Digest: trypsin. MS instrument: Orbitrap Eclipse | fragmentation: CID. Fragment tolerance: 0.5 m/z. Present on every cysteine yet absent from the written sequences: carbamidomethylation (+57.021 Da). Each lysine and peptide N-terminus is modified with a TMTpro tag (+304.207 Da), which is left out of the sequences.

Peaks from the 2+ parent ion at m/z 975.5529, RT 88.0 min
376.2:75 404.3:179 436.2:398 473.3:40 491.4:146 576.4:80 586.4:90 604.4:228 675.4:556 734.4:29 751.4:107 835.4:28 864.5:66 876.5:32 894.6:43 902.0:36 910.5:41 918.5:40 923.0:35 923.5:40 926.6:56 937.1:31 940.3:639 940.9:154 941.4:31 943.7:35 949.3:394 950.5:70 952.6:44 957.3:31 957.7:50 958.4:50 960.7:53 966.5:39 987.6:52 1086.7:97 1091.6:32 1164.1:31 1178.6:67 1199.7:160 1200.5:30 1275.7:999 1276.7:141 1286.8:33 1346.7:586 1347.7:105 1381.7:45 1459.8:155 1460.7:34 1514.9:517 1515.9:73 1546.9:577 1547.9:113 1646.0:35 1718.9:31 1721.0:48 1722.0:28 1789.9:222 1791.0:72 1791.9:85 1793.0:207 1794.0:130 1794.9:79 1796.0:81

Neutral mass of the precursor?
In daltons, 1949.091, from (m/z − 1.00728) × 2.

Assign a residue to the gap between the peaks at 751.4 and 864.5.
The residue mass of leucine or isoleucine (L/I) is 113.1, which matches the gap of 113.1.

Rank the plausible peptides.
VSIAPSGAVISIDGFGR - near certain, 99%

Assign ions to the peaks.
376.2: a1
404.3: b1
436.2: y4
473.3: b2-18
491.4: b2
576.4: a3
586.4: b3-18
604.4: b3
675.4: b4
734.4: y7-17
751.4: y7
864.5: y8
987.6: b8
1086.7: b9
1091.6: y11
1178.6: y12
1199.7: b10
1275.7: y13
1276.7: y13 M+1
1286.8: b11
1346.7: y14
1347.7: y14 M+1
1381.7: b12-18
1459.8: y15
1460.7: y15 M+1
1514.9: b13
1515.9: b13 M+1
1546.9: y16
1547.9: y16 M+1
1718.9: b15

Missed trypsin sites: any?
Zero.

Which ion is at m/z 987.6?
Peak m/z 987.6 -> b8: the first 8 residues (VSIAPSGA), charge 1+.

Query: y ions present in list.
y4, y7, y8, y11, y12, y13, y14, y15 and y16.

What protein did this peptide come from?
Alanine-rich protein (KY5_4511, A0A291QCV3), residues 501 to 517.